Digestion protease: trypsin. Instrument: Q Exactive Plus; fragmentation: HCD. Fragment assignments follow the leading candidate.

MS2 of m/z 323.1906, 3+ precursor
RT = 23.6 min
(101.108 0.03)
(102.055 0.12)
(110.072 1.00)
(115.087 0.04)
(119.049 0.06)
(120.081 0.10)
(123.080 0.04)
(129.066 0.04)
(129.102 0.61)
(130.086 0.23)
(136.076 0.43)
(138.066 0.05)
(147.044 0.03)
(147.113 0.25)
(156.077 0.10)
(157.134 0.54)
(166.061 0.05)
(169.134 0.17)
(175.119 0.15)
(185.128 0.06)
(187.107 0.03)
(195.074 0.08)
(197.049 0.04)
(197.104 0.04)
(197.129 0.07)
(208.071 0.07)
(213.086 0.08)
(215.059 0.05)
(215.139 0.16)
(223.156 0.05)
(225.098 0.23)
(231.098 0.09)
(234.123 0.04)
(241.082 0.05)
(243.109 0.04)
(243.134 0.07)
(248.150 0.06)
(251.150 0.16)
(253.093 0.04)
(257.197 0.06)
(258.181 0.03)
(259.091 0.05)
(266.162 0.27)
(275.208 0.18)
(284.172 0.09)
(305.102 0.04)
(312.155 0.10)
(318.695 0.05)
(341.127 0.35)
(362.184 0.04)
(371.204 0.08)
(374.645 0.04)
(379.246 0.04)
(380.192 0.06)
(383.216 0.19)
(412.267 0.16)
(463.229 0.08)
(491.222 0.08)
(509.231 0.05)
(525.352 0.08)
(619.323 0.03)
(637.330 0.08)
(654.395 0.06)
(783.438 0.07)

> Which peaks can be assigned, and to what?
y1	147.113
y2	275.208
y3	412.267
y4	525.352
y5	654.395
y6	783.438
b2	185.128
y1-H2O	129.102
y1-NH3	130.086
y2-H2O	257.197
y2-NH3	258.181
y5-H2O^2+	318.695
y6-H2O^2+	383.216
a2	157.134
int(ELH-H2O)	362.184
int(LHK)	379.246
int(ELH)	380.192
Imm-K	101.108
Imm-E	102.055
Imm-H	110.072

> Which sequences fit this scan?
ALEELHKK
P(correct): 0.99
Other possibilities: none

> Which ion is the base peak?
The m/z 110.072 peak is Imm-H, meaning the immonium ion of histidine.

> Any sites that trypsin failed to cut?
Yes; the enzyme missed 1, after K7.